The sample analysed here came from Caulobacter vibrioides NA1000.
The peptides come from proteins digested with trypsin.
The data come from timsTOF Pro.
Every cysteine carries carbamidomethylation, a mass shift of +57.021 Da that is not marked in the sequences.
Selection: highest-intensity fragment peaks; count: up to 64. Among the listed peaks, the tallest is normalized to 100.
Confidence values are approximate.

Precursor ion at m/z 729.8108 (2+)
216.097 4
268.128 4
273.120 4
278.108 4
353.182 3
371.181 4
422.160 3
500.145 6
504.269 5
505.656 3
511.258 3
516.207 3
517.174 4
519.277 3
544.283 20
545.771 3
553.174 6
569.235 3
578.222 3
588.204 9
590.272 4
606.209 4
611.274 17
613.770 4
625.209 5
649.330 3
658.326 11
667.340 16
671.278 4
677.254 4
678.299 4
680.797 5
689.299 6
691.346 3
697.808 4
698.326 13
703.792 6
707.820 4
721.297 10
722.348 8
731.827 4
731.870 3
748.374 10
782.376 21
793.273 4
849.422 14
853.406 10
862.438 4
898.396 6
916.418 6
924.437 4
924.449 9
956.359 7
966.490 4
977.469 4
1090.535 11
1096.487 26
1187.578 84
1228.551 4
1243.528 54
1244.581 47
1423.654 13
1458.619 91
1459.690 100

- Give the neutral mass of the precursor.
  Neutral mass: 1457.607 Da; formula: (m/z − 1.00728) × 2.

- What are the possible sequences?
  SQM[Oxidation]GDAADYSEIR (0.99)

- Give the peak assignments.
  216.097 = b2, 504.269 = y4, 517.174 = b5-H2O, 578.222 = a6, 588.204 = b6-H2O, 606.209 = b6, 649.330 = y5-H2O, 667.340 = y5, 677.254 = b7, 697.808 = p-CH4SO 2+, 721.297 = p-NH3 2+, 782.376 = y6, 853.406 = y7, 924.437 = y8, 1096.487 = y10, 1243.528 = y11, 1458.619 = p

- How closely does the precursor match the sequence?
  We calculate m/z 729.8119, so the error is -1.5 ppm.